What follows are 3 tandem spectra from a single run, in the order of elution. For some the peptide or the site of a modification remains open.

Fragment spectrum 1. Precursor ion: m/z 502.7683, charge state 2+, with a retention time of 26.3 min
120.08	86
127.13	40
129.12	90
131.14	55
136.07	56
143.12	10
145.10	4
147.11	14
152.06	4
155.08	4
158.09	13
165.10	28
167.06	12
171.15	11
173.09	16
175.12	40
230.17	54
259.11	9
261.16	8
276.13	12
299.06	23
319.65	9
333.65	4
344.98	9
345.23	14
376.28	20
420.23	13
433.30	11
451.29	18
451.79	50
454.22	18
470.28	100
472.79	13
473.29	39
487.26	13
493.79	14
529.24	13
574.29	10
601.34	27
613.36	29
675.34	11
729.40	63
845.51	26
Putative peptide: FQQQQGLR (prob. 0.85)
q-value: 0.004
Annotated peaks: {"Imm-F": 120.08, "y1-NH3": 158.09, "y1": 175.12, "b2-NH3": 259.11, "b2": 276.13, "y3": 345.23, "y5": 601.34, "y6": 729.40}

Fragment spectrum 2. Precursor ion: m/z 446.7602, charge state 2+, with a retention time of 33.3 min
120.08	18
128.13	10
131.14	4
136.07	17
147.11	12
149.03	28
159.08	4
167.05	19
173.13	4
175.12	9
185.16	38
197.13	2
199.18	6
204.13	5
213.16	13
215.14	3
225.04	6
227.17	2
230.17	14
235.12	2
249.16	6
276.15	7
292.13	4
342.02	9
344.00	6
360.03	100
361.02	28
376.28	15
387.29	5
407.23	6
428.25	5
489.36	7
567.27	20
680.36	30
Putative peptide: VIIYQEK (prob. 0.50)
Annotated peaks: {"y1": 147.11, "a2": 185.16, "b2": 213.16, "y2": 276.15, "y4": 567.27, "y5": 680.36}

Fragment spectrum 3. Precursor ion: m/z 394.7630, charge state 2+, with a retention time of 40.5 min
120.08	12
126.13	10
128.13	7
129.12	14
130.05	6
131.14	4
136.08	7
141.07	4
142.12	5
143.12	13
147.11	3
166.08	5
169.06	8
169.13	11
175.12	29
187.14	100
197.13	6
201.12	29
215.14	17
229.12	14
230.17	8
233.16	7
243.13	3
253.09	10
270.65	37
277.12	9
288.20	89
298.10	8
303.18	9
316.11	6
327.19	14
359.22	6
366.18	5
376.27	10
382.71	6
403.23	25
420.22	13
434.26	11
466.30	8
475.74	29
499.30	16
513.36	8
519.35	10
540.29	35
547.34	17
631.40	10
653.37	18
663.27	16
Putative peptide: no peptide assigned

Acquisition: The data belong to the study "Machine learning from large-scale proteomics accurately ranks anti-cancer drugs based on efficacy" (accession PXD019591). Material from Homo sapiens was analysed. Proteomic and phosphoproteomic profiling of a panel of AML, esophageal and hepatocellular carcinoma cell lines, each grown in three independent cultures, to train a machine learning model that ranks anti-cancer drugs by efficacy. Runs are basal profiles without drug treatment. Conditions of this sample: material: cancer cell line. Digestion: trypsin. Instrument | Q Exactive Plus.